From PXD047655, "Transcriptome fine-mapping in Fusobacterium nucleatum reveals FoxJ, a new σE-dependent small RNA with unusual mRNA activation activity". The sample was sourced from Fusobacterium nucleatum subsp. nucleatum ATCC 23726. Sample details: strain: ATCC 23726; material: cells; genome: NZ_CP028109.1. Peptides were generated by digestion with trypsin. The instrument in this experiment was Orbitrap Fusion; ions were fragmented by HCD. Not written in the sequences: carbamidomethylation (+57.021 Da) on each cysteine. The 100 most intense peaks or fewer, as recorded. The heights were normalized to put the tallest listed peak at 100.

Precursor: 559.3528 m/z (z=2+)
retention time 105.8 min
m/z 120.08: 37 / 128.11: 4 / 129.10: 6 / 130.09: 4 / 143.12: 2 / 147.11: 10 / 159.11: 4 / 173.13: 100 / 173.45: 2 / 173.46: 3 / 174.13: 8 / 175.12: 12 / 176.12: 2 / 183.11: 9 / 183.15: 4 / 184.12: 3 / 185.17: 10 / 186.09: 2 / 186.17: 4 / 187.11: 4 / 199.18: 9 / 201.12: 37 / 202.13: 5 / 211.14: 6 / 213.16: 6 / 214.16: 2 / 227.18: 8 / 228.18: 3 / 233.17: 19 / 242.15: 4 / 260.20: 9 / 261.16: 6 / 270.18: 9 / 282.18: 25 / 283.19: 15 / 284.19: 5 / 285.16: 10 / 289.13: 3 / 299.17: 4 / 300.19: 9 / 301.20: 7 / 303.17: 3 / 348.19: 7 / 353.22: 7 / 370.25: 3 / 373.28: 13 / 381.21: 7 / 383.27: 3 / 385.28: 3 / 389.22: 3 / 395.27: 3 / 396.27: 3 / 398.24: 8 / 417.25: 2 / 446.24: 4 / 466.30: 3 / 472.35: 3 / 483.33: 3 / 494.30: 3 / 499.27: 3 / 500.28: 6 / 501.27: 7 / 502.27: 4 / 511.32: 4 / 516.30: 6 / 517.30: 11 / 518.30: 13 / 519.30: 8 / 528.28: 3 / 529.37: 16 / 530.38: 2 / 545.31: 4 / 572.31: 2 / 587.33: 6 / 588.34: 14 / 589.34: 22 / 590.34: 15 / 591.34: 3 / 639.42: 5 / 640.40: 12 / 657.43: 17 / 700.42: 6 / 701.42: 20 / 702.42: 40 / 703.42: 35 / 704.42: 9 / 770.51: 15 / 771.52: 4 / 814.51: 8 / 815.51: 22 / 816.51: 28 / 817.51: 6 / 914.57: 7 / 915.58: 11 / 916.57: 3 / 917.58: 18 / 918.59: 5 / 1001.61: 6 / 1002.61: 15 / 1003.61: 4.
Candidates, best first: {"SIFLQGVLLK": "very strong, 99%"}
PTMs: none; Chemical formula: C54H92N12O13; Monoisotopic mass: 1116.6907 Da; Bond coverage: 8 of 9; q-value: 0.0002; Source protein: Oxidoreductase, aldo/keto reductase family protein (HMPREF0397_1947, D5RFG2); Position in protein: 184-193; Taxon: Fusobacterium nucleatum; Observed mass: 1116.691 Da; Residues the ladder does not order: S1-I2
Peak labels: 120.08 immonium F | 129.10 y1-H2O+ | 130.09 y1-NH3+ | 147.11 y1+ | 173.13 a2+ | 174.13 a2+ iso1 | 183.11 b2-H2O+ | 184.12 b2-H2O+ iso1 | 201.12 b2+ | 202.13 b2+ iso1 | 260.20 y2+ | 270.18 GVL internal | 285.16 QGV internal | 299.17 LQG internal | 348.19 b3+ | 373.28 y3+ | 383.27 GVLL internal | 389.22 FLQ internal | 398.24 LQGV internal | 446.24 FLQG internal | 472.35 y4+ | 529.37 y5+ | 530.38 y5+ iso1 | 572.31 b5-NH3+ | 589.34 b5+ | 590.34 b5+ iso1 | 591.34 b5+ iso2 | 640.40 y6-NH3+ | 657.43 y6+ | 770.51 y7+ | 771.52 y7+ iso1 | 917.58 y8+ | 918.59 y8+ iso1